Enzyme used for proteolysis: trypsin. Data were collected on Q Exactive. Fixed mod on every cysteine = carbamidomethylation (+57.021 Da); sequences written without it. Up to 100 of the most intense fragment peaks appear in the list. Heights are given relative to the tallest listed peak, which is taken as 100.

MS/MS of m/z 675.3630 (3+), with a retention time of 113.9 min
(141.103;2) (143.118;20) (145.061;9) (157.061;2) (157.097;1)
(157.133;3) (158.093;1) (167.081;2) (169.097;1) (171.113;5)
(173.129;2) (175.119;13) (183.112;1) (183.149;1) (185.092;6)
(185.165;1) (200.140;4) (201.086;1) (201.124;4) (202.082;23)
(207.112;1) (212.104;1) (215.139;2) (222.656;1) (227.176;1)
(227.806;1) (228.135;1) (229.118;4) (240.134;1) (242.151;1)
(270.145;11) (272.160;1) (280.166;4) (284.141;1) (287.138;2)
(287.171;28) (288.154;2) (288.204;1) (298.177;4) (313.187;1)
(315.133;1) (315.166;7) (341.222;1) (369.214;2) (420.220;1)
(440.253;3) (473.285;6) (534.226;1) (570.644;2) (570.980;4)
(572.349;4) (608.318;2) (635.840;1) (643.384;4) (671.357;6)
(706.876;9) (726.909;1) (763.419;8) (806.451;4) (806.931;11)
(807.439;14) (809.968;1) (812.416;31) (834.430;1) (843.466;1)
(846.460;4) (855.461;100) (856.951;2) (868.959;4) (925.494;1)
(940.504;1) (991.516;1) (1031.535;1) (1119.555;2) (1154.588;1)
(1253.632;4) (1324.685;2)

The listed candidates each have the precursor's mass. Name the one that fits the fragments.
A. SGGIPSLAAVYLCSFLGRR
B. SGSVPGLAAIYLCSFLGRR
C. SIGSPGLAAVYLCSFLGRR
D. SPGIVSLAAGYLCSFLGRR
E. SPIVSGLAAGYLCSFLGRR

(A)

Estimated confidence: confident
Annotation:
y1	175.12
y10^2	635.84
y11^2	671.36
y12^2	706.88
y13^2	763.42
y14^2	806.93
y15^2	855.46
b2	145.06
b3	202.08
b4	315.17
b18^2	925.49
y1-17	158.09
y8-17	991.52
y9-17	1154.59
y11-17	1324.69
y15-18^2	846.46
a4	287.17
int(GI-28)	143.12
int(PS-28)	157.10
int(PS-18)	167.08
int(GI)	171.11
int(SL-28)	173.13
int(SL-18)	183.11
int(PS)	185.09
int(SL)	201.12
int(GGI)	228.14
int(AAV)	242.15
int(SLA)	272.16
int(IPS-18)	280.17
int(IPS)	298.18
int(PSLA)	369.21
int(PSLAA)	440.25
y14^2 13C	807.44